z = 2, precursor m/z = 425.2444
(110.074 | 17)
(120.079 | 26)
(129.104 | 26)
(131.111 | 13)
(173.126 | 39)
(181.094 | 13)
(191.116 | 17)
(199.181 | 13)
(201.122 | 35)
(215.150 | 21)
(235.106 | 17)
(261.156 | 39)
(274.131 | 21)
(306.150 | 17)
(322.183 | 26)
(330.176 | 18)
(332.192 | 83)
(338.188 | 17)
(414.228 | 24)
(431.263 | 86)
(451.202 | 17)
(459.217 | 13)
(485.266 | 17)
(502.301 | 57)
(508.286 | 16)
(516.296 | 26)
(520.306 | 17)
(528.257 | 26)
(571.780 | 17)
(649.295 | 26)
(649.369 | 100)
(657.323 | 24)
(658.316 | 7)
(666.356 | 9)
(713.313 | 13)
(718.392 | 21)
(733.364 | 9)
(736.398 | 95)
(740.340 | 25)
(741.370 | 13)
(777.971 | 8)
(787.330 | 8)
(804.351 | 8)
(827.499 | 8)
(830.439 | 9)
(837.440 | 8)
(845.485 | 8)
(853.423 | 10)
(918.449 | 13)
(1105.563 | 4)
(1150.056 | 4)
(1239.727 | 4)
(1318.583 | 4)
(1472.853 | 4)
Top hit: LSFAVANK 99%
PTMs: none
Chemical formula: C39H64N10O11
Monoisotopic mass: 848.4756 Da
Precursor error: -1.6 ppm
Intensity explained: 56%
Backbone bonds with an ion: 6 of 7
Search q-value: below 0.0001
Neutral mass: 848.474 Da
Matched peaks:
* 120.079 = imm F
* 129.104 = y1-18
* 173.126 = a2
* 201.122 = b2
* 235.106 = int(SF)
* 261.156 = y2
* 330.176 = b3-18
* 332.192 = y3
* 414.228 = y4-17
* 431.263 = y4
* 485.266 = y5-17
* 502.301 = y5
* 649.369 = y6
* 718.392 = y7-18
* 736.398 = y7

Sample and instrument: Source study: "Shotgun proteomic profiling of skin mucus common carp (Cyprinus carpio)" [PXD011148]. Organism: Cyprinus carpio. Conditions of this sample: material: skin mucus; treatment: Ichthyophthirius multifiliis exposure by cohabitation; time: 1 day post-exposure; group: exposed 1 day. Enzyme: trypsin. Instrument = TripleTOF 5600.